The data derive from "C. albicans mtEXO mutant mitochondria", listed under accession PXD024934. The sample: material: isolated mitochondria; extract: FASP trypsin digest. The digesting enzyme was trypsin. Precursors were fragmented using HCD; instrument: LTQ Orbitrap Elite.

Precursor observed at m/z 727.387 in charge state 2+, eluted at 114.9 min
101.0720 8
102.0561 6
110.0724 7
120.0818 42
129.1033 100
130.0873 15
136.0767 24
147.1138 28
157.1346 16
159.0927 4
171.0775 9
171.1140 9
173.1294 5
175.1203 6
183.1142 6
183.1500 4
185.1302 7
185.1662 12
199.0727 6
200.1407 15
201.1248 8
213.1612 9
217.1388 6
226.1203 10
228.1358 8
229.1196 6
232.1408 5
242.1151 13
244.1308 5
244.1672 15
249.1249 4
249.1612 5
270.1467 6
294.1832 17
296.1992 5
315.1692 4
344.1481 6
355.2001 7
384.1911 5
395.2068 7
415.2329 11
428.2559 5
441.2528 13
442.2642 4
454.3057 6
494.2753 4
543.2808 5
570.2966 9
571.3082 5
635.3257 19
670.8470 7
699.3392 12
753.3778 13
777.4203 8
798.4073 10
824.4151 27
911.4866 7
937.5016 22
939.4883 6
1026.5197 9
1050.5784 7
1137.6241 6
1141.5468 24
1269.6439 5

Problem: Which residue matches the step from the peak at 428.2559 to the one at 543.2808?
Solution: They sit 115.0249 apart, and that matches aspartate (D) (residue mass 115.0269).

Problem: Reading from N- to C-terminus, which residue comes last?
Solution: Lysine, symbol K.

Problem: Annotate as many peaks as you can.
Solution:
147.1138  y1 +K
294.1832  y2 +F
441.2528  y3 +F
570.2966  y4 +E
699.3392  y5 +E
798.4073  y6 +V
911.4866  y7 +L
1026.5197  y8 +D
1141.5468  y9 +D
1269.6439  y10 +K
635.3257  y10(2+)
670.8470  y11(2+) +A
185.1302  b2 +LA
428.2559  b4 +KD
543.2808  b5 +D
129.1033  y1-H2O
130.0873  y1-NH3
296.1992  b3-NH3
157.1346  a2
344.1481  int. DDL
102.0561  imm(E)
120.0818  imm(F)

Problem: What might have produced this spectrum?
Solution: LAKDDLVEEFFK, probability 99%
Likely also present: LGGSSLLAC[+57.0215]VVYGR (2+, m/z 726.39): b2 171.1140, y1 175.1203, b3 228.1358, y2 232.1408, b4 315.1692, y3 395.2068, y4 494.2753, y6 753.3778, y7 824.4151, y8 937.5016, y9 1050.5784